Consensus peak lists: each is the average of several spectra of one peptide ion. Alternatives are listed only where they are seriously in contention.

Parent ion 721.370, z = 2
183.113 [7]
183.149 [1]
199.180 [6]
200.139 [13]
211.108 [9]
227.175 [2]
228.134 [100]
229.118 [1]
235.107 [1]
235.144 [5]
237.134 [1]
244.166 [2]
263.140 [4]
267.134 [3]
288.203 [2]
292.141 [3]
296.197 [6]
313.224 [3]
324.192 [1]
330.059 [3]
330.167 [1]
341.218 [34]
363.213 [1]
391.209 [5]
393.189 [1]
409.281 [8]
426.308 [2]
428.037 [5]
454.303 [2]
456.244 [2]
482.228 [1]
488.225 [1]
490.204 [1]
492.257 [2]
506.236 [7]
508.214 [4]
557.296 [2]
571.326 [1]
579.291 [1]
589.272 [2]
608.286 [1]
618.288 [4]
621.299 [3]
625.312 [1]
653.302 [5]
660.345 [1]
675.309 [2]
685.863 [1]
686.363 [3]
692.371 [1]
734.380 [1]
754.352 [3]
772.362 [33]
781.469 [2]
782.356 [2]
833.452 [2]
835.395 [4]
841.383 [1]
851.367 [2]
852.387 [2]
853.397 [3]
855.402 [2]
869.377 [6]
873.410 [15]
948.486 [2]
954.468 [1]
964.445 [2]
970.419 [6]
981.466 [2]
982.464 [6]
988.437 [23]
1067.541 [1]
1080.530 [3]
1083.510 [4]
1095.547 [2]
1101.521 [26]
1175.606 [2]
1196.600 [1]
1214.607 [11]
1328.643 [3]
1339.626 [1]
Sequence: INIIDTPGHVDFT, very high, 99%
Modifications: none
Monoisotopic mass: 1440.7249 Da
Bonds covered: 9 of 12
Source protein: Elongation factor G (fusA, P0A6M8)
Protein positions: 84-96
Order taken from the database: H9-D11, F12-T13
Fragment ions:
- internal II-CO, 199.18
- a2, 200.14
- b2-NH3, 211.11
- internal II, 227.18
- b2, 228.13
- internal ID, 229.12
- internal HV, 237.13
- y2, 267.13
- internal PGH, 292.14
- a3, 313.22
- b3-NH3, 324.19
- internal IDT, 330.17
- b3, 341.22
- internal PGHV, 391.21
- internal TPGH, 393.19
- a4, 426.31
- b4, 454.30
- internal NIID, 456.24
- internal PGHVD, 506.24
- y5, 618.29
- internal PGHVDF, 653.30
- y6, 675.31
- y7-H2O, 754.35
- y7, 772.36
- y8-H2O, 855.40
- y8, 873.41
- y9-H2O, 970.42
- y9, 988.44
- y10-H2O, 1083.51
- y10, 1101.52
- b11, 1175.61
- y11-H2O, 1196.60
- y11, 1214.61
- y12, 1328.64

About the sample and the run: Sampled organism(s): Escherichia coli. Acquired with HCD fragmentation.